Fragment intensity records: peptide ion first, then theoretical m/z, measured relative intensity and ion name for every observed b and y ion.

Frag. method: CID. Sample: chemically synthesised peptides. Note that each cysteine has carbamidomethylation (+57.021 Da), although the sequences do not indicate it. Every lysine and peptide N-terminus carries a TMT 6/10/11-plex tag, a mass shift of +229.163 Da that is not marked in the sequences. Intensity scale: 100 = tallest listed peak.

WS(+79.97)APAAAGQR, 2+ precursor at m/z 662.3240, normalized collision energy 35
287.159:1.0 [y6 2+];
360.199:5.0 [y3];
416.250:18.0 [b1];
431.236:7.0 [y4];
502.273:7.0 [y5];
573.310:2.0 [y6];
583.248:18.0 [b2];
654.285:21.0 [b3];
670.363:47.0 [y7];
741.400:100.0 [y8];
751.338:2.0 [b4];
822.375:6.0 [b5];
893.412:9.0 [b6];
908.399:8.0 [y9];
964.449:8.0 [b7];
1021.471:2.0 [b8];
1149.529:5.0 [b9]

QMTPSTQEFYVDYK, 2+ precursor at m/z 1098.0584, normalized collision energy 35
358.229:18.0 [b1];
376.276:9.0 [y1];
489.269:24.0 [b2];
539.339:100.0 [y2];
590.317:44.0 [b3];
654.366:22.0 [y3];
753.434:14.0 [y4];
754.877:4.0 [y10 2+];
774.402:7.0 [b5];
803.404:2.0 [y11 2+];
875.449:6.0 [b6];
916.498:19.0 [y5];
1003.508:10.0 [b7];
1063.566:23.0 [y6];
1132.551:19.0 [b8];
1192.609:11.0 [y7];
1279.619:15.0 [b9];
1320.667:7.0 [y8];
1421.715:7.0 [y9];
1442.682:16.0 [b10];
1508.747:6.0 [y10];
1541.751:15.0 [b11];
1605.800:76.0 [y11];
1656.778:66.0 [b12];
1706.848:13.0 [y12];
1819.841:6.0 [b13];
1837.888:13.0 [y13]

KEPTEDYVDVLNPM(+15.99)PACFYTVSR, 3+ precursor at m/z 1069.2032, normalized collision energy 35
358.739:1.0 [b2 2+];
462.267:2.0 [y4];
522.310:2.0 [b5 2+];
579.824:18.0 [b6 2+];
587.428:3.0 [b1];
624.281:2.0 [y10 2+];
625.330:3.0 [y5];
661.356:6.0 [b7 2+];
672.807:21.0 [y11 2+];
710.890:10.0 [b8 2+];
716.471:3.0 [b2];
729.829:5.0 [y12 2+];
768.403:71.0 [b9 2+];
772.399:4.0 [y6];
817.938:60.0 [b10 2+];
874.480:50.0 [b11 2+];
893.419:1.0 [y15 2+];
914.571:2.0 [b4];
931.501:100.0 [b12 2+];
932.429:33.0 [y7];
942.953:3.0 [y16 2+];
980.027:10.0 [b13 2+];
1003.467:4.0 [y8];
1024.484:6.0 [y17 2+];
1043.614:4.0 [b5];
1053.545:7.0 [b14 2+];
1081.998:2.0 [y18 2+];
1100.519:36.0 [y9];
1102.072:6.0 [b15 2+];
1137.590:1.0 [b16 2+];
1146.519:1.0 [y19 2+];
1158.641:3.0 [b6];
1217.605:1.0 [b17 2+];
1245.569:1.0 [y21 2+];
1247.555:4.0 [y10];
1321.704:1.0 [b7];
1344.608:42.0 [y11];
1372.671:4.0 [b19 2+];
1420.772:4.0 [b8];
1423.195:2.0 [b20 2+];
1458.650:14.0 [y12];
1472.729:2.0 [b21 2+];
1516.245:3.0 [b22 2+];
1535.799:3.0 [b9];
1571.734:5.0 [y13];
1634.868:3.0 [b10];
1670.803:2.0 [y14];
1747.952:5.0 [b11];
1785.830:1.0 [y15];
1861.995:7.0 [b12]

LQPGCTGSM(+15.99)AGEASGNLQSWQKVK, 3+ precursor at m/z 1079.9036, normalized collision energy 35
343.254:25.0 [b1];
376.276:37.5 [y1];
471.313:100.0 [b2];
475.344:12.5 [y2];
573.874:12.5 [y5 2+];
617.390:37.5 [y6 2+];
681.419:12.5 [y7 2+];
737.961:25.0 [y8 2+];
785.418:25.0 [b5];
832.602:25.0 [y3];
886.465:12.5 [b6];
902.528:62.5 [y12 2+];
943.487:25.0 [b7];
960.661:37.5 [y4];
967.049:12.5 [y13 2+];
995.560:25.0 [y14 2+];
1030.519:75.0 [b8];
1146.740:12.5 [y5];
1177.554:25.0 [b9];
1227.147:12.5 [y19 2+];
1233.772:25.0 [y6];
1307.162:12.5 [y20 2+];
1335.673:12.5 [y21 2+];
1361.831:25.0 [y7];
1384.199:25.0 [y22 2+];
1431.718:12.5 [b23 2+];
1434.656:25.0 [b12];
1505.693:37.5 [b13]